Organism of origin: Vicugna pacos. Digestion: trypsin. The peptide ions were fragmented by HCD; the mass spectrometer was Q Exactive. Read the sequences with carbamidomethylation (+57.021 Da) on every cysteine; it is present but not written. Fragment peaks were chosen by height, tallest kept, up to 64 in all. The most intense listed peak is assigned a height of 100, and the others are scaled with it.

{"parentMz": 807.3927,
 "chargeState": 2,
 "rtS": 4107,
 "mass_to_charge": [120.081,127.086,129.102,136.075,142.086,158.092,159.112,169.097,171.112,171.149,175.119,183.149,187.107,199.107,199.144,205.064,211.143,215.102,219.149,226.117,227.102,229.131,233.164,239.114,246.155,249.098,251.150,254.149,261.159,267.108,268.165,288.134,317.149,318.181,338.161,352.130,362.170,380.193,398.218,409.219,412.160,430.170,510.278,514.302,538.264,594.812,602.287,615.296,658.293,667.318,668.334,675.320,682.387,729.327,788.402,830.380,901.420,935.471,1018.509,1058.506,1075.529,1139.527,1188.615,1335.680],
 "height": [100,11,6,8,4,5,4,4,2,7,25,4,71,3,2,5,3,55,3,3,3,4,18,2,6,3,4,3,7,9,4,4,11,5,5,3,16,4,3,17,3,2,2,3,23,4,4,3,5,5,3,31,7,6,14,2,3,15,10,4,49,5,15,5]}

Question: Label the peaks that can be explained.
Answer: Imm-F (120.081); Imm-Y (136.075); y(1)-NH3 (158.092); internal LG (171.112); y(1) (175.119); a(2) (187.107); internal GM[+15.9949] (205.064); b(2) (215.102); y(2)-NH3 (229.131); internal FL-CO (233.164); internal HE-CO (239.114); y(2) (246.155); internal HE-H2O (249.098); internal LH (251.150); internal FL (261.159); internal HE (267.108); internal FLG (318.181); internal GM[+15.9949]F (352.130); b(3) (362.170); internal LHE (380.193); internal FLH (398.218); y(3) (409.219); internal HEY-H2O (412.160); internal HEY (430.170); y(4) (538.264); y(5)-NH3 (658.293); y(5) (675.320); y(6) (788.402); y(7) (935.471); y(8)-CH4SO (1018.509); b(9)-H2O (1058.506); y(9)-CH4SO (1075.529); y(9) (1139.527); y(10)-CH4SO (1188.615); y(11)-CH4SO (1335.680)

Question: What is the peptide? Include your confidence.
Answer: DVFLGM[+15.9949]FLHEYAR
Reliability: firm

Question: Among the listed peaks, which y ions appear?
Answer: y1, y2, y3, y4, y5, y6, y7 and y9.

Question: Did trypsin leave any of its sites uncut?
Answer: None were missed.

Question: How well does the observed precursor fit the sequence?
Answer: A theoretical m/z of 807.3927 puts the error at 0.0 ppm.

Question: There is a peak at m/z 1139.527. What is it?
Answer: m/z 1139.527 is due to y(9), that is, the last 9 residues (GMFLHEYAR), charge 1+.